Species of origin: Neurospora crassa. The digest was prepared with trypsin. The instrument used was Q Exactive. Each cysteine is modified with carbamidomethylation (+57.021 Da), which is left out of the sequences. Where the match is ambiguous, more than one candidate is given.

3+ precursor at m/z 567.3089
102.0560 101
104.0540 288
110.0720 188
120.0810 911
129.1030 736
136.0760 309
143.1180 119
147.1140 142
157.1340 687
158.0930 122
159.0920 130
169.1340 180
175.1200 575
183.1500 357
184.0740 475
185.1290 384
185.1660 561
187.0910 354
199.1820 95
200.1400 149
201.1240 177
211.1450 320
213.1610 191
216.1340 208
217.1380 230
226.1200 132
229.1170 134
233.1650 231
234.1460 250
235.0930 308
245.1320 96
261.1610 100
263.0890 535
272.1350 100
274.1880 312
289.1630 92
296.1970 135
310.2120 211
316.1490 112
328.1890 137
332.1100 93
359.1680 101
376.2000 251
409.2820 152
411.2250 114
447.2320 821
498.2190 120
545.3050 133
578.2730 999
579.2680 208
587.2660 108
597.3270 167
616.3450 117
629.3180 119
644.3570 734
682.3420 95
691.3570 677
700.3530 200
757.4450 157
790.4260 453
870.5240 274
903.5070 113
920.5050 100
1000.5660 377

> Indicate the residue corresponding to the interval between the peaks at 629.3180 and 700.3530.
Peak-to-peak difference 71.0350; matches alanine (A), residue mass 71.0371.

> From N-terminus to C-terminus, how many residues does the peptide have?
16 residues.

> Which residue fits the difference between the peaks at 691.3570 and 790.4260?
Observed difference: 99.0690. Matching residue: valine (V). Residue mass: 99.0684.

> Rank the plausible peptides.
  ALESDLAPIVIMASNR (0.99)

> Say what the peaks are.
102.0560 = Imm-E, 104.0540 = Imm-M, 157.1340 = a2, 158.0930 = y1-NH3, 175.1200 = y1, 185.1290 = b2, 272.1350 = y2-NH3, 289.1630 = y2, 310.2120 = int. PIV, 316.1490 = int. SDL, 332.1100 = int. ESD, 359.1680 = y3-NH3, 447.2320 = y4, 498.2190 = b5-H2O, 578.2730 = y5, 629.3180 = b6, 682.3420 = b7-H2O, 691.3570 = y6, 700.3530 = b7, 790.4260 = y7, 903.5070 = y8, 1000.5660 = y9

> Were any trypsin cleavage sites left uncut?
Missed sites: 0.

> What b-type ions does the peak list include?
b2, b6 and b7.

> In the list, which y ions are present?
y1, y2, y4, y5, y6, y7, y8 and y9.

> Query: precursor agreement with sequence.
Expected m/z 567.3064; deviation +4.4 ppm.